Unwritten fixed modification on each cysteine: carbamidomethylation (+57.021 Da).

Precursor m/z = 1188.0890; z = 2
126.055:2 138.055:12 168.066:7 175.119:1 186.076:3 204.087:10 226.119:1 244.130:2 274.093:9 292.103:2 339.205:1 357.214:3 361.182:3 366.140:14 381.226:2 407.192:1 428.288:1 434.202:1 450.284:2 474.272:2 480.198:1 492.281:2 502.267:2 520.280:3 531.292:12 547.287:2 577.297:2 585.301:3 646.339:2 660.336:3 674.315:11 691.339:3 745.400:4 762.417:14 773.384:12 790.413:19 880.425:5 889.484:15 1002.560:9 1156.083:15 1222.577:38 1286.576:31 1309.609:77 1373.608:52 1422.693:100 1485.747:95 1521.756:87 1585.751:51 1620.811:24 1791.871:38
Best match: KDLYGNVVLSGGTTM(ox)YEGIGER
Probability: 0.99
Modified residues: oxidation on M15 | Formula: C102H163N27O36S | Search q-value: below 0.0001 | From protein: Actin (ACT1, P53476) | Species: Toxoplasma gondii | Measured neutral mass: 2374.163 Da
Interpreted peaks:
126.055 2 n/a
138.055 12 n/a
168.066 7 n/a
175.119 1 y1
186.076 3 n/a
204.087 10 n/a
226.119 1 b2-H2O
244.130 2 b2
274.093 9 n/a
292.103 2 n/a
339.205 1 b3-H2O
357.214 3 b3
361.182 3 y3
366.140 14 n/a
381.226 2 n/a
407.192 1 n/a
428.288 1 n/a
434.202 1 n/a
450.284 2 n/a
474.272 2 y4
480.198 1 n/a
492.281 2 a4
502.267 2 b4-H2O
520.280 3 b4
531.292 12 y5
547.287 2 n/a
577.297 2 b5
585.301 3 n/a
646.339 2 n/a
660.336 3 y6
674.315 11 b6-NH3
691.339 3 b6
745.400 4 n/a
762.417 14 a7
773.384 12 b7-NH3
790.413 19 b7
880.425 5 n/a
889.484 15 b8
1002.560 9 b9
1156.083 15 parent-CH4SO++
1222.577 38 y12-CH4SO
1286.576 31 y12
1309.609 77 y13-CH4SO
1373.608 52 y13
1422.693 100 y14-CH4SO
1485.747 95 n/a
1521.756 87 y15-CH4SO
1585.751 51 y15
1620.811 24 n/a
1791.871 38 n/a

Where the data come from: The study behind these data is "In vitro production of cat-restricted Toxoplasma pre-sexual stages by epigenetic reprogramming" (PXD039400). The study's record names Homo sapiens and Toxoplasma gondii RH. Sample details: strain: RH AP2XII-1 mAID / AP2XI-2 mAID; material: infected human foreskin fibroblast cells; genotype: AP2XII-1 and AP2XI-2 conditional double knockdown (auxin-inducible degron); treatment: indole-3-acetic acid (AP2 depletion); time: 48 h; medium: DMEM with 10% fetal bovine serum. Enzyme: trypsin. The instrument used was Q Exactive HF.